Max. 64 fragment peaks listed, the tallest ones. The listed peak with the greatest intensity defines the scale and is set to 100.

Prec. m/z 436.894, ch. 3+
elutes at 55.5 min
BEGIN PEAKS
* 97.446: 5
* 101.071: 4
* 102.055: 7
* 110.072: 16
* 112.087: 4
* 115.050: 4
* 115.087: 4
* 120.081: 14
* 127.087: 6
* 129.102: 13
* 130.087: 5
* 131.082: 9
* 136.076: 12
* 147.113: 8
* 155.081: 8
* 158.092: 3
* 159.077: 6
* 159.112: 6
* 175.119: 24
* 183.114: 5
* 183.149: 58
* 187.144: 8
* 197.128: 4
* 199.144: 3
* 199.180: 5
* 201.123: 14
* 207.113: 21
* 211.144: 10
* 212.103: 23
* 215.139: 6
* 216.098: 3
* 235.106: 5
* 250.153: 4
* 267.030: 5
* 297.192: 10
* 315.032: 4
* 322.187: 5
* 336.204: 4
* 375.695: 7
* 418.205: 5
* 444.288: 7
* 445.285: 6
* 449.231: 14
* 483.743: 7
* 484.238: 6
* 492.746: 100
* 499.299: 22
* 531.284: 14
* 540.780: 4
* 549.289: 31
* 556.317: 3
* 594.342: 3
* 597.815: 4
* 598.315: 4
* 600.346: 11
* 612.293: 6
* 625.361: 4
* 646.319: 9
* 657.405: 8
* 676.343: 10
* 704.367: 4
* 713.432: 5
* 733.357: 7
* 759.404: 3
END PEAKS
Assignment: GGPISFSSSR(me)SGR
How sure: moderate
Ions assigned: imm(R-NH3) at 112.087, b(2)+ at 115.050, imm(F) at 120.081, y(1)-NH3+ at 158.092, y(1)+ at 175.119, b(3)+ at 212.103, y(7)++ at 375.695, y(8)++ at 449.231, y(9)-H2O++ at 483.743, y(9)-NH3++ at 484.238, y(9)++ at 492.746, y(10)-NH3++ at 540.780, y(10)++ at 549.289, y(11)++ at 597.815, y(11)++ M+1 at 598.315, b(7)+ at 646.319, b(8)+ at 733.357

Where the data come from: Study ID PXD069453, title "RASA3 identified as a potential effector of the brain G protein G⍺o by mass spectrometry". The analysed material came from Mus musculus. Sample details: material: whole brain lysate immunoprecipitate; treatment: anti-Gαo IP, GTPγS; dose: 100 µM nucleotide; extract: gel plug in-gel tryptic digest. Protease used: trypsin. Instrument = Q Exactive Plus; fragmentation = HCD.